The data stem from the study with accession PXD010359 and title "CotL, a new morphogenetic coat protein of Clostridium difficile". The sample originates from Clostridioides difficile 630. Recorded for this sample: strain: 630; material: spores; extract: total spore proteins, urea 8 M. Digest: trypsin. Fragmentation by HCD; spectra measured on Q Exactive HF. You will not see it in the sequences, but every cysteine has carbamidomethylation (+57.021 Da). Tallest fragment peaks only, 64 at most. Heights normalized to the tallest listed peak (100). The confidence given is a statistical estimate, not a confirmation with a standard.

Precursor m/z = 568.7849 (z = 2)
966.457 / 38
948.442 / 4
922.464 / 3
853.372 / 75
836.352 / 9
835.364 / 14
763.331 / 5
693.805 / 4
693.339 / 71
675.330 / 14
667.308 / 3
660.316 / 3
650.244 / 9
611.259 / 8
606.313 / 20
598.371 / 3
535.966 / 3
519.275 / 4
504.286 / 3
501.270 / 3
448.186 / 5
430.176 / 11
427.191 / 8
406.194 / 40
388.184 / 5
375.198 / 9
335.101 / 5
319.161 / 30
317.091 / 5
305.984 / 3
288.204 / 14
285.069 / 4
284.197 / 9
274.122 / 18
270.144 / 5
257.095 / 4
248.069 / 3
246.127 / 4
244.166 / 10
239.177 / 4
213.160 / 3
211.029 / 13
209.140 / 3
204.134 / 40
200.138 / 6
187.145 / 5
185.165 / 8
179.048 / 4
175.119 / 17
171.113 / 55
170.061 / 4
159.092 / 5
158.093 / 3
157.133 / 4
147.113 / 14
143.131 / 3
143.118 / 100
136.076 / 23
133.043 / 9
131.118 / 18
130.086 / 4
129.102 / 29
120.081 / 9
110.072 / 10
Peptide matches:
  AVICSSLSN(+0.98)GK - near certain
Theoretical neutral mass: 1135.5543 Da | Intensity explained: 73% | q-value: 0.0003 | Species: Clostridioides difficile | Residues whose order the peaks leave open: A1-V2
Assignments:
966.457 / 38 <y(9)>
948.442 / 4 <y(9)-H2O>
922.464 / 3 <n/a>
853.372 / 75 <y(8)>
836.352 / 9 <y(8)-NH3>
835.364 / 14 <y(8)-H2O>
763.331 / 5 <n/a>
693.805 / 4 <n/a>
693.339 / 71 <y(7)>
675.330 / 14 <y(7)-H2O>
667.308 / 3 <n/a>
660.316 / 3 <n/a>
650.244 / 9 <n/a>
611.259 / 8 <n/a>
606.313 / 20 <y(6)>
598.371 / 3 <n/a>
535.966 / 3 <n/a>
519.275 / 4 <y(5)>
504.286 / 3 <n/a>
501.270 / 3 <y(5)-H2O>
448.186 / 5 <ICSS internal>
430.176 / 11 <n/a>
427.191 / 8 <y(8)++>
406.194 / 40 <y(4)>
388.184 / 5 <y(4)-H2O>
375.198 / 9 <n/a>
335.101 / 5 <CSS internal>
319.161 / 30 <y(3)>
317.091 / 5 <CSS-H2O internal>
305.984 / 3 <n/a>
288.204 / 14 <n/a>
285.069 / 4 <n/a>
284.197 / 9 <b(3)>
274.122 / 18 <IC internal>
270.144 / 5 <n/a>
257.095 / 4 <n/a>
248.069 / 3 <CS internal>
246.127 / 4 <IC-CO internal>
244.166 / 10 <n/a>
239.177 / 4 <n/a>
213.160 / 3 <VI internal>
211.029 / 13 <n/a>
209.140 / 3 <n/a>
204.134 / 40 <y(2)>
200.138 / 6 <n/a>
187.145 / 5 <n/a>
185.165 / 8 <VI-CO internal>
179.048 / 4 <n/a>
175.119 / 17 <n/a>
171.113 / 55 <b(2)>
170.061 / 4 <n/a>
159.092 / 5 <n/a>
158.093 / 3 <n/a>
157.133 / 4 <n/a>
147.113 / 14 <y(1)>
143.131 / 3 <n/a>
143.118 / 100 <a(2)>
136.076 / 23 <n/a>
133.043 / 9 <immonium C(cam)>
131.118 / 18 <n/a>
130.086 / 4 <y(1)-NH3>
129.102 / 29 <y(1)-H2O>
120.081 / 9 <n/a>
110.072 / 10 <n/a>